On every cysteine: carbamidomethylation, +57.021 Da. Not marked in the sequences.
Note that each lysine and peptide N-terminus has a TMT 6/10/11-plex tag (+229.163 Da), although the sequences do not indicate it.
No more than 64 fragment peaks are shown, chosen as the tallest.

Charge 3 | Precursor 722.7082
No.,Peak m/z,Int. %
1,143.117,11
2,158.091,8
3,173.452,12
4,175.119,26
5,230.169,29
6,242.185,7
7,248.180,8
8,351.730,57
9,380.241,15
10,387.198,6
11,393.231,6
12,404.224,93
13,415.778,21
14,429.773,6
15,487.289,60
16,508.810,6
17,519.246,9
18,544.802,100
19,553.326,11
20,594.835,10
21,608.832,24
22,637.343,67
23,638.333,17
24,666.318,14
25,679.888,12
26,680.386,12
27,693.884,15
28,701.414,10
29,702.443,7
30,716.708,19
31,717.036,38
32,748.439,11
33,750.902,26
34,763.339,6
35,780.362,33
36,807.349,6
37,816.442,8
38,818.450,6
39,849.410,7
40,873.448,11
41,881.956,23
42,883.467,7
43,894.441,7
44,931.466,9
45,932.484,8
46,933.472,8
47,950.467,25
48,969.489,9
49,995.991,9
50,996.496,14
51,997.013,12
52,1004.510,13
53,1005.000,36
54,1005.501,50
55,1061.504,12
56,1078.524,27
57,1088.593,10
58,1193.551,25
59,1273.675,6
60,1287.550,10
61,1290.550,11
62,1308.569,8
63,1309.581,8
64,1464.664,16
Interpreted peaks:
175.119  y1 +R
404.224  y4 +TGA
519.246  y5 +D
666.318  y6 +F
780.362  y7 +N
950.467  y9 +GI
1078.524  y10 +Q
1193.551  y11 +D
1308.569  y12 +D
1464.664  y14 +GV
702.443  b2 +KN[+0.9840]
351.730  b2^2+
380.241  b3^2+ +G
429.773  b4^2+ +V
487.289  b5^2+ +D
1088.593  b6 +D
544.802  b6^2+
608.832  b7^2+ +Q
1273.675  b8 +G
637.343  b8^2+
693.884  b9^2+ +I
750.902  b10^2+ +N
881.956  b12^2+ +FD
932.484  b13^2+ +T
996.496  b15^2+ +GA
158.091  y1-17
387.198  y4-17
763.339  y7-17
1061.504  y10-17
873.448  b12-17^2+
716.708  prec-18^3+
717.036  prec-17^3+
230.169  cleaved tag
1309.581  y12 isotope
Best match: KN[+0.9840]GVDDQGINFDTGAR
Probability correct: 0.99
Mods: deamidation on N2; Molecular formula: C86[13C]8H150N24[15N]2O32; Monoisotopic mass: 2165.1119 Da; Error: -4.2 ppm; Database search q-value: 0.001; From protein: Probable fructokinase-1 (At2g31390, Q9SID0); Measured neutral mass: 2165.103 Da; Order not fixed by the main ion series: K1-N2, G14-A15

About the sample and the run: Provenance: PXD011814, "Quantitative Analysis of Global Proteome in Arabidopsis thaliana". Organism(s): Arabidopsis thaliana. Quantitative proteomics of Arabidopsis thaliana seedlings comparing the gr1 mutant with wild type. Samples were TMT 6-plex labelled, pooled and fractionated by high pH reverse-phase HPLC, so each run is one fraction of the mixed sample. Experimental condition: material: seedling. Enzyme used for proteolysis: trypsin. The fragmentation method was HCD, and the measurements were made on Q Exactive.